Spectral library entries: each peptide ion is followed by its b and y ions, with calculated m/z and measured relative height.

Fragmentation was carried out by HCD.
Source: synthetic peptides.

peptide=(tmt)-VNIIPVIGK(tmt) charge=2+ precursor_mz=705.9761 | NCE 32
329.239 (0.230) "b1+"
371.755 (0.010) "y5++"
376.276 (0.060) "y1+"
433.297 (0.200) "y2+"
443.282 (0.190) "b2+"
546.381 (0.120) "y3+"
556.366 (0.450) "b3+"
645.450 (0.030) "y4+"
669.450 (0.760) "b4+"
742.502 (1.000) "y5+"
766.502 (0.010) "b5+"
855.586 (0.150) "y6+"
865.571 (0.050) "b6+"
968.671 (0.030) "y7+"
978.655 (0.040) "b7+"
1082.714 (0.110) "y8+"

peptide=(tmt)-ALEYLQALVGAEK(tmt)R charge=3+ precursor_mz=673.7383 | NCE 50
175.119 (0.230) "y1+"
266.692 (0.020) "y2++"
301.207 (0.420) "b1+"
414.291 (0.290) "b2+"
532.377 (0.090) "y2+"
543.334 (1.000) "b3+"
706.397 (0.580) "b4+"
732.457 (0.050) "y4+"
789.478 (0.070) "y5+"
819.481 (0.180) "b5+"
888.546 (0.050) "y6+"
947.540 (0.090) "b6+"
1001.630 (0.030) "y7+"
1018.577 (0.020) "b7+"
1072.668 (0.030) "y8+"
1200.726 (0.010) "y9+"
1313.810 (0.010) "y10+"

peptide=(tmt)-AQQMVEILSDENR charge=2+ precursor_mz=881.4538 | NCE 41
175.119 (0.780) "y1+"
289.162 (0.660) "y2+"
301.207 (0.920) "b1+"
418.204 (0.930) "y3+"
429.266 (0.670) "b2+"
533.231 (0.120) "y4+"
557.324 (1.000) "b3+"
620.263 (0.110) "y5+"
688.365 (0.830) "b4+"
733.348 (0.150) "y6+"
787.433 (0.450) "b5+"
846.432 (0.290) "y7+"
916.476 (0.940) "b6+"
975.474 (0.130) "y8+"
1029.560 (0.200) "b7+"
1074.543 (0.140) "y9+"
1142.644 (0.040) "b8+"
1205.583 (0.130) "y10+"
1333.642 (0.060) "y11+"
1461.700 (0.050) "y12+"

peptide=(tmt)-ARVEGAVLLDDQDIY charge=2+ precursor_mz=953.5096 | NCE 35
182.081 (0.080) "y1+"
295.165 (0.060) "y2+"
301.207 (0.030) "b1+"
456.777 (0.530) "b7++"
513.319 (0.810) "b8++"
556.377 (0.040) "b3+"
569.861 (0.310) "b9++"
627.374 (0.830) "b10++"
684.888 (0.890) "b11++"
742.441 (0.030) "b5+"
748.917 (0.140) "b12++"
806.431 (1.000) "b13++"
813.478 (0.140) "b6+"
862.973 (0.030) "b14++"
912.546 (0.260) "b7+"
1025.630 (0.220) "b8+"
1138.715 (0.070) "b9+"
1253.741 (0.100) "b10+"
1368.768 (0.080) "b11+"
1611.854 (0.020) "b13+"

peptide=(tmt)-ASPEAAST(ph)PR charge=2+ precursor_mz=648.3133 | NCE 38
175.119 (0.130) "y1+"
272.172 (1.000) "y2+"
301.207 (0.100) "b1+"
388.239 (0.170) "b2+"
614.335 (0.090) "b4+"
685.372 (0.120) "b5+"
756.409 (0.130) "b6+"
843.441 (0.030) "b7+"

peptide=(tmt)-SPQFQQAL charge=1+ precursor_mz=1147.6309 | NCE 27
203.139 (0.010) "y2+"
317.202 (0.430) "b1+"
331.198 (0.030) "y3+"
459.256 (0.030) "y4+"
542.314 (0.400) "b3+"
606.325 (0.050) "y5+"
689.382 (0.500) "b4+"
817.441 (0.750) "b5+"
831.436 (1.000) "y7+"
945.499 (0.850) "b6+"
1016.536 (0.690) "b7+"

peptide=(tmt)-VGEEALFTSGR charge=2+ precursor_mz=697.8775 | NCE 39
175.119 (0.800) "y1+"
232.140 (0.210) "y2+"
319.172 (0.240) "y3+"
329.239 (0.650) "b1+"
386.260 (0.210) "b2+"
420.220 (0.200) "y4+"
515.303 (0.350) "b3+"
567.289 (0.180) "y5+"
644.345 (0.600) "b4+"
680.373 (0.120) "y6+"
715.382 (1.000) "b5+"
751.410 (0.370) "y7+"
828.466 (0.680) "b6+"
880.452 (0.210) "y8+"
975.535 (0.160) "b7+"
1009.495 (0.050) "y9+"
1066.516 (0.470) "y10+"
1076.583 (0.040) "b8+"
1163.615 (0.020) "b9+"